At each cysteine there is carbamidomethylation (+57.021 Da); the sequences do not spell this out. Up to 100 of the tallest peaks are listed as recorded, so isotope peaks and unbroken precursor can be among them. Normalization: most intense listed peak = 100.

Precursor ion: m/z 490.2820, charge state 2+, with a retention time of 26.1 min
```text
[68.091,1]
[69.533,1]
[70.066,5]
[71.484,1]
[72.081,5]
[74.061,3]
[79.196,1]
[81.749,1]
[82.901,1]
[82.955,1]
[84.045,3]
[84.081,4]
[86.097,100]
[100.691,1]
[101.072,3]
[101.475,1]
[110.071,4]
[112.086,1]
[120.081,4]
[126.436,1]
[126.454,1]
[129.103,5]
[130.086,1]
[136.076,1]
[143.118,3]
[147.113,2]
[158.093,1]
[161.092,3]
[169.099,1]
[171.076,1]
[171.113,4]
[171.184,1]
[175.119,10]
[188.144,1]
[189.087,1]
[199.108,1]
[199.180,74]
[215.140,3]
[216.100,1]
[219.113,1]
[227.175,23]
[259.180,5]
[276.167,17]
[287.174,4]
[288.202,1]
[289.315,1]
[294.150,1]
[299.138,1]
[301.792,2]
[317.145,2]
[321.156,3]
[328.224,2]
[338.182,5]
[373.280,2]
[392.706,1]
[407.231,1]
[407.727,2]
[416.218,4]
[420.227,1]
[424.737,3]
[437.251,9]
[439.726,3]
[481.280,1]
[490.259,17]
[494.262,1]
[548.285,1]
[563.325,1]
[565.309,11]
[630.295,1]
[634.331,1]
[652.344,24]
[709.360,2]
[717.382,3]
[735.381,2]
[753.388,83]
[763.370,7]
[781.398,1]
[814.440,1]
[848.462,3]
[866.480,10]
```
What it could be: {"LLTSQVYR": "very high, 99%"}
Molecular formula: C44H74N12O13
Calculated mass: 978.5498 Da
Share of listed intensity explained: 77%
Bond coverage: 7 of 7
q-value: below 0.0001
Organism: Sordaria macrospora
Order taken from the database: none
Assignments: 72.081 is imm(V); 74.061 is imm(T); 84.045 is imm(Q-NH3); 86.097 is imm(L/I); 101.072 is imm(Q); 112.086 is imm(R-NH3); 136.076 is imm(Y); 158.093 is y1-NH3; 161.092 is int(TS-CO); 171.076 is int(TS-H2O); 175.119 is y1; 189.087 is int(TS); 199.180 is a2; 215.140 is int(LT); 216.100 is int(SQ); 227.175 is b2; 317.145 is int(TSQ); 321.156 is y2-NH3; 328.224 is b3; 338.182 is y2; 420.227 is y3-NH3; 424.737 is y7-H2O²⁺; 437.251 is y3; 481.280 is p-H2O²⁺; 548.285 is y4-NH3; 565.309 is y4; 634.331 is y5-H2O; 652.344 is y5; 735.381 is y6-H2O; 753.388 is y6; 848.462 is y7-H2O; 866.480 is y7

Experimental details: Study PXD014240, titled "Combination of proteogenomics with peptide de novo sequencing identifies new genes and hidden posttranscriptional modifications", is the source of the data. The sample was sourced from Sordaria macrospora. Proteolytic enzyme: trypsin.